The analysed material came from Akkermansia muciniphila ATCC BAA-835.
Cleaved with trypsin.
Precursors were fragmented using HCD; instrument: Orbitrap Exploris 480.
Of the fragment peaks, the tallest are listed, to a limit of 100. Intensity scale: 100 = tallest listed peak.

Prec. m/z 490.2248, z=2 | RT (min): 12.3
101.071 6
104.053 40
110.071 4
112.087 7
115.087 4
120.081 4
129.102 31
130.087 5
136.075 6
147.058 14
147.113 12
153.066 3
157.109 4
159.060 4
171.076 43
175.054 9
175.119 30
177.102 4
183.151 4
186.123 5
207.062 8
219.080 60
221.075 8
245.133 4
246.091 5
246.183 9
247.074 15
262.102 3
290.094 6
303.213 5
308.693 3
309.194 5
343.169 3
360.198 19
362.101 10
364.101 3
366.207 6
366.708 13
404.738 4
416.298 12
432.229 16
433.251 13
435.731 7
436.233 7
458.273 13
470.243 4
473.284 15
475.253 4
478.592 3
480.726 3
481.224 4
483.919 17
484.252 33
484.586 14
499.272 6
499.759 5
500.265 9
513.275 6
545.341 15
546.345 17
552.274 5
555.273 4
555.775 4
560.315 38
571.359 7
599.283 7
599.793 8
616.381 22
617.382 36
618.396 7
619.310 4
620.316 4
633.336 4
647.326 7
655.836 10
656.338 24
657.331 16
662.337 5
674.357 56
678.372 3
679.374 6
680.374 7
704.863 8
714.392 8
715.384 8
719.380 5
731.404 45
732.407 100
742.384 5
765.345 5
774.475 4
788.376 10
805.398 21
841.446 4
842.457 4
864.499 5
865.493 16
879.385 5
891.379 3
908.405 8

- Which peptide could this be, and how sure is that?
  1. ACMNSLNAR, 0.99

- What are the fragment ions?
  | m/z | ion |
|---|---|
| 104.05 | Imm-M |
| 112.09 | Imm-R-NH3 |
| 147.06 | a2 |
| 157.11 | y1-H2O |
| 175.05 | b2 |
| 175.12 | y1 |
| 343.17 | y3-NH3 |
| 360.20 | y3 |
| 473.28 | y4 |
| 481.22 | precursor-H2O²⁺ |
| 560.32 | y5 |
| 657.33 | y6-NH3 |
| 674.36 | y6 |
| 788.38 | y7-NH3 |
| 805.40 | y7 |
| 891.38 | y8-NH3 |
| 908.41 | y8 |
Apparently also in the isolation window: DMDAELKR, 2+, precursor 489.24. Ions: b2 247.07, y2 303.21, b3 362.10, y3 416.30, y4 545.34, y5 616.38, y6 731.40